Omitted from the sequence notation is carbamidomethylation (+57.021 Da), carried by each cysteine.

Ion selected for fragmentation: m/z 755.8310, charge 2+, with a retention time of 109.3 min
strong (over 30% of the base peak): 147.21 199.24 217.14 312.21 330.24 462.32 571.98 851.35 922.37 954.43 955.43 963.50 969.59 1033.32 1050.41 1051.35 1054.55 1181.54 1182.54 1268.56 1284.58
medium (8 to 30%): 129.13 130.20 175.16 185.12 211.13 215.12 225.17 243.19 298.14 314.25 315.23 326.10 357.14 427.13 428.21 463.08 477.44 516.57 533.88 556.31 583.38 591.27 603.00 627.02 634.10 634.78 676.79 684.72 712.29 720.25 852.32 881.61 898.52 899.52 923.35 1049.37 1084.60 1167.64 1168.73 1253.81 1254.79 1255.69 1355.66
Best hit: DTIMQAMEEWEK
Confidence: confident
Mods: none
Theoretical neutral mass: 1509.6480 Da
Error: -0.3 ppm
Cleavages seen: 8 of 11
Protein: Apolipoprotein B-100 (apoba, A0A8N7T7N7)
Neutral mass: 1509.647 Da
Peak annotations: {"129.13": "y(1)-H2O", "147.21": "y(1)", "217.14": "b(2)", "312.21": "b(3)-H2O", "330.24": "b(3)", "462.32": "y(3)", "591.27": "y(4) or y(9)^2+", "720.25": "y(5)", "851.35": "y(6)", "852.32": "y(6) isotope", "922.37": "y(7)", "923.35": "y(7) isotope", "1049.37": "b(9)", "1050.41": "y(8)", "1051.35": "y(8) isotope", "1181.54": "y(9)", "1182.54": "y(9) isotope"}

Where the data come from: The sample under study is from Danio rerio. Conditions of this sample: material: extracellular vesicles. Digestion protease: trypsin. Measured on LTQ Orbitrap (HCD). The fragment scans are low resolution (about ±0.5 m/z).